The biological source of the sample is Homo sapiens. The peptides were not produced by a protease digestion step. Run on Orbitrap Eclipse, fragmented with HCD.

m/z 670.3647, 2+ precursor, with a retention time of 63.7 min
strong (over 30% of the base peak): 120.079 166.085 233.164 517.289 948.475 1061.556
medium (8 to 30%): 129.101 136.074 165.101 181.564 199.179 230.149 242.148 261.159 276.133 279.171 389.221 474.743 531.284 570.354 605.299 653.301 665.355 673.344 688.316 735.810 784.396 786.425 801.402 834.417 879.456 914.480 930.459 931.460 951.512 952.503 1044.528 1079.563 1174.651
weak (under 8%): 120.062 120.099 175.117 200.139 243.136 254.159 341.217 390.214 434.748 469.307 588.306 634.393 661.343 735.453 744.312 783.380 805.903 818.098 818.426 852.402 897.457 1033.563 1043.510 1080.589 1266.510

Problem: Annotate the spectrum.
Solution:
mz,ion
166.09,y1 +F
279.17,y2 +L
634.39,y5 +KNL
735.45,y6 +T
951.51,y8 +SE
1079.56,y9 +Q
261.16,b2 +LF
389.22,b3 +Q
605.30,b5 +SE
948.48,b8 +TKN
474.74,b8(2+)
1061.56,b9 +L
531.28,b9(2+)
1174.65,b10 +L
930.46,b8-H2O
931.46,b8-NH3
1044.53,b9-NH3
233.16,a2
1033.56,a9
230.15,int. TK
276.13,int. FQ
341.22,int. NLL
120.08,immonium F

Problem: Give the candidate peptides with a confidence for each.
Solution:
1. LFQSETKNLLF [secure]